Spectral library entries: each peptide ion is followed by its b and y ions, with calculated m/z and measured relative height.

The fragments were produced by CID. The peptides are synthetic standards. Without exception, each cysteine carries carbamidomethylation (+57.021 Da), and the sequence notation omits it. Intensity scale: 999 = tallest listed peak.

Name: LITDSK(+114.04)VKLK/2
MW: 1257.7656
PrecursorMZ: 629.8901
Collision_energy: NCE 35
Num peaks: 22
227.1754 120 b2
260.1969 100 y2
328.2231 40 b3
388.2918 90 y3
408.7687 100 y6++
443.2500 60 b4
466.2822 50 y7++
487.3603 110 y4
500.2953 20 b8++
516.8060 999 y8++
530.2820 40 b5
556.8373 40 b9++
573.3481 280 y9++
729.4981 80 y5
772.4199 50 b6
816.5302 270 y6
871.4883 130 b7
931.5571 150 y7
999.5833 90 b8
1032.6047 619 y8
1112.6674 160 b9
1145.6888 10 y9

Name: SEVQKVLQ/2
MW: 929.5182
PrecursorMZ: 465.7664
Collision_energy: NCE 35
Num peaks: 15
147.0764 210 y1
217.0819 669 b2
260.1605 240 y2
316.1503 240 b3
357.7291 559 y6++
359.2289 60 y3
392.7318 30 b7++
422.2504 20 y7++
444.2089 130 b4
487.3239 270 y4
572.3038 70 b5
615.3824 639 y5
671.3723 290 b6
714.4509 999 y6
784.4564 699 b7

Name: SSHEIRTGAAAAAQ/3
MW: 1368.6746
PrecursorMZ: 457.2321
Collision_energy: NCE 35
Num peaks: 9
147.0764 120 y1
218.1135 50 y2
289.1506 10 y3
408.7198 130 y9++
505.7543 20 b10++
541.2729 170 b11++
576.7914 599 b12++
598.3126 50 y12++
612.3100 999 b13++

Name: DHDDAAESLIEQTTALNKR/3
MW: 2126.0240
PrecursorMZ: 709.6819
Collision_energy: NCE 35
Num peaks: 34
253.0931 120 b2
303.2139 20 y2
368.1201 40 b3
402.2403 30 y7++
417.2568 50 y3
466.2696 60 y8++
477.6936 20 b9++
483.1470 40 b4
530.3409 100 y4
534.2357 10 b10++
554.1841 60 b5
587.3329 60 y10++
598.7570 10 b11++
601.3780 70 y5
625.2213 40 b6
643.8750 40 y11++
662.7862 10 b12++
687.3910 90 y12++
702.4257 100 y6
751.9123 100 y13++
754.2639 40 b7
787.4308 180 y14++
803.4734 110 y7
822.9494 220 y15++
841.2958 50 b8
880.4629 310 y16++
931.5320 110 y8
937.9763 999 y17++
954.3799 80 b9
976.9634 10 b18++
1060.5746 120 y9
1067.4640 50 b10
1173.6586 30 y10
1196.5066 20 b11

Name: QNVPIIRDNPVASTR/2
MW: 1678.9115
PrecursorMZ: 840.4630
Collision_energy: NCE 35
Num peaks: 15
342.1772 77 b3
630.3569 154 y6
665.3981 38 b6
669.8781 230 y12++
719.4122 154 y13++
744.3999 999 y7
753.4072 77 b14++
776.4337 154 y14++
821.4992 154 b7
859.4268 115 y8
936.5261 807 b8
1050.5691 154 b9
1246.6902 38 b11
1317.7274 38 b12
1505.8070 77 b14

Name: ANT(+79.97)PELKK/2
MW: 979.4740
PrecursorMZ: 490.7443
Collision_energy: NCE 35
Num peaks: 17
147.1128 70 y1
186.0873 210 b2
259.1708 10 y4++
275.2078 60 y2
307.6972 20 y5++
367.1013 410 b3
388.2918 230 y3
398.2042 110 y6++
417.6915 40 b7++
455.2257 210 y7++
464.1541 40 b4
517.3344 40 y4
593.1967 120 b5
614.3872 999 y5
706.2808 100 b6
795.4012 100 y6
834.3757 110 b7

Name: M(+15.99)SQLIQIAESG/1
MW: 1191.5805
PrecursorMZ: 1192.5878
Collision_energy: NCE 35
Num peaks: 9
476.2351 60 y5
589.3014 160 b5
604.2937 150 y6
717.3777 240 y7
830.4618 789 y8
901.4811 509 b8
958.5204 40 y9
1030.5238 929 b9
1117.5558 999 b10

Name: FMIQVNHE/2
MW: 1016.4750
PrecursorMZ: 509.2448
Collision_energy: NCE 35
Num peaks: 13
279.1162 500 b2
285.1194 40 y2
370.1903 180 y6++
392.2002 120 b3
399.1623 190 y3
435.7105 80 y7++
498.2307 230 y4
520.2588 30 b4
619.3272 80 b5
626.2892 400 y5
733.3702 20 b6
739.3734 999 y6
870.4138 70 y7

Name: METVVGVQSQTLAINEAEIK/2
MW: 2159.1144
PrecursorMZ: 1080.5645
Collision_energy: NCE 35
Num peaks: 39
362.1380 40 b3
389.2395 60 y3
460.2766 80 y4
461.2065 30 b4
551.3112 30 y10++
560.2748 100 b5
589.3192 120 y5
615.3405 30 y11++
617.2963 90 b6
658.8564 40 y12++
703.3621 829 y6
716.3647 160 b7
772.4199 30 y14++
800.9307 20 y15++
816.4462 460 y7
844.4233 130 b8
850.4649 120 y16++
887.4833 999 y8
899.9991 80 y17++
931.4553 120 b9
950.5229 140 y18++
1000.5673 390 y9
1015.0443 30 y19++
1059.5139 150 b10
1101.6150 490 y10
1160.5616 140 b11
1229.6736 200 y11
1273.6456 200 b12
1316.7056 709 y12
1344.6827 140 b13
1444.7642 949 y13
1457.7668 360 b14
1543.8326 90 y14
1571.8098 90 b15
1600.8541 849 y15
1699.9225 250 y16
1700.8524 160 b16
1771.8895 70 b17
1900.9321 100 b18

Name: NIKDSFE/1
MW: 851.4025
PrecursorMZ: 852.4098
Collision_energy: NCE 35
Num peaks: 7
356.2292 40 b3
471.2562 330 b4
497.1878 20 y4
558.2882 340 b5
625.2828 999 y5
705.3566 939 b6
738.3668 140 y6

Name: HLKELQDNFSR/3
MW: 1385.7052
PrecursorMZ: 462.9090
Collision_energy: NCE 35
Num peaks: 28
175.1190 100 y1
205.1133 29 y3++
251.1503 271 b2
254.6475 43 b4++
262.1510 285 y2
311.1896 171 b5++
319.6483 128 y5++
375.2189 271 b6++
379.2452 43 b3
383.6776 157 y6++
409.2194 785 y3
432.7323 956 b7++
440.2196 114 y7++
489.7538 243 b8++
504.7409 29 y8++
508.2878 128 b4
523.2623 942 y4
563.2880 43 b9++
568.7884 657 y9++
606.8040 57 b10++
621.3719 200 b5
625.3304 671 y10++
638.2892 999 y5
749.4304 143 b6
766.3478 157 y6
864.4574 29 b7
879.4319 57 y7
1008.4745 71 y8

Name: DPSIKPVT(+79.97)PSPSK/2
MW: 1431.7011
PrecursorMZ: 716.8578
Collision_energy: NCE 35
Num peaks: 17
300.1190 20 b3
331.1976 90 y3
369.2133 20 b7++
413.2031 20 b4
510.7599 10 y9++
515.2824 180 y5
541.2980 20 b5
551.7626 20 b10++
567.3019 20 y10++
600.2890 20 b11++
610.8179 500 y11++
643.8051 10 b12++
659.3444 999 y12++
696.2964 20 y6
795.3648 10 y7
892.4176 150 y8
1020.5125 50 y9

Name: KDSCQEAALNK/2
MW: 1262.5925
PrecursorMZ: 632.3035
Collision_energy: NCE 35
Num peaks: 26
244.1292 160 b2
261.1557 330 y2
310.1288 10 b5++
323.1819 20 y6++
331.1612 110 b3
374.2398 260 y3
387.2112 30 y7++
410.1687 40 b7++
445.2769 240 y4
491.1919 60 b4
502.2293 100 b9++
510.7426 60 y9++
516.3140 549 y5
559.2507 100 b10++
568.2560 150 y10++
619.2504 80 b5
645.3566 120 y6
748.2930 260 b6
773.4152 120 y7
819.3301 270 b7
890.3672 649 b8
933.4459 160 y8
1003.4513 899 b9
1020.4778 559 y9
1117.4943 410 b10
1135.5048 999 y10

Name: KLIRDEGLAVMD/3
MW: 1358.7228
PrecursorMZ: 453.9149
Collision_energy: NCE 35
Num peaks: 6
134.0448 30 y1
265.0853 60 y2
435.1908 230 y4
498.7955 10 b9++
548.2748 440 y5
613.8499 999 b11++